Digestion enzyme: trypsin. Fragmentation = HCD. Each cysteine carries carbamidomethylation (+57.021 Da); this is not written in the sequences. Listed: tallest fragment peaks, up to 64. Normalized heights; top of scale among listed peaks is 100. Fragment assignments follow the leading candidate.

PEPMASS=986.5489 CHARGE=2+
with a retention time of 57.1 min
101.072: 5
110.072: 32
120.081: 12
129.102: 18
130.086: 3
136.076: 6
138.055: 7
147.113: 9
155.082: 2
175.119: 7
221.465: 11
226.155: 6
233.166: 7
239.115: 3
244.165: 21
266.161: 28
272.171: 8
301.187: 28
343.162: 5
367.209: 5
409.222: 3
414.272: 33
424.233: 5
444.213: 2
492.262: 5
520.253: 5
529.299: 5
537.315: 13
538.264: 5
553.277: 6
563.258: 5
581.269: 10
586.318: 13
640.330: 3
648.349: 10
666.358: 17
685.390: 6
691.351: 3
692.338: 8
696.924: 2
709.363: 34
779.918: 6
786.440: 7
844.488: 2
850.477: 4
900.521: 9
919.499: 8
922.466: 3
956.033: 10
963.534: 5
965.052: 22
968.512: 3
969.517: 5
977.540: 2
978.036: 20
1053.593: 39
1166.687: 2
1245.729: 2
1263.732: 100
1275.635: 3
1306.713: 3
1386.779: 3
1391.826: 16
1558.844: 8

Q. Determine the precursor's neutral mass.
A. Mass (neutral) 1971.083 Da, computed as (m/z − 1.00728) × 2.

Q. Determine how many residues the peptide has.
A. It contains 19 residues.

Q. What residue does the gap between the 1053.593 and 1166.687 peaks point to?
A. Here the gap is 113.094, a match for leucine or isoleucine (L/I) with its residue mass of 113.084.

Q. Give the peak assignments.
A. 1263.732: y13+; 1053.593: y11+; 709.363: b6+; 414.272: y4+; 110.072: imm H; 301.187: y3+; 266.161: HK internal; 244.165: y2+; 978.036: p-NH3++; 129.102: y1-H2O+; 1391.826: y14+; 586.318: y6+; 581.269: b5+; 900.521: y18++; 147.113: y1+; 919.499: b8+; 692.338: b6-NH3+; 1558.844: b15+; 786.440: y8+; 553.277: a5+; 779.918: b15++; 226.155: y2-H2O+; 685.390: y7+; 424.233: GTHK internal; 563.258: b5-H2O+; 343.162: b3+; 367.209: THK internal; 529.299: y5+; 409.222: IGTH internal; 239.115: TH internal; 130.086: y1-NH3+; 1386.779: b13+; 691.351: b6-H2O+; 155.082: PG internal; 444.213: b4+; 1245.729: y13-H2O+; 977.540: p-H2O++; 1166.687: y12+

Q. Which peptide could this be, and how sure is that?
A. [Carbamyl]-EIGTHKPLPGITVGDIGPK - near certain, 99%

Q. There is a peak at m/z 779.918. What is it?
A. Peak m/z 779.918 -> b15++: the first 15 residues (EIGTHKPLPGITVGD), charge 2+.

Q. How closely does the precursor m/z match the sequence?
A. The computed m/z is 986.5467; the error is therefore +2.2 ppm.

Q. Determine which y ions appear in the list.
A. y1, y2, y3, y4, y5, y6, y7, y8, y11, y12, y13, y14 and y18.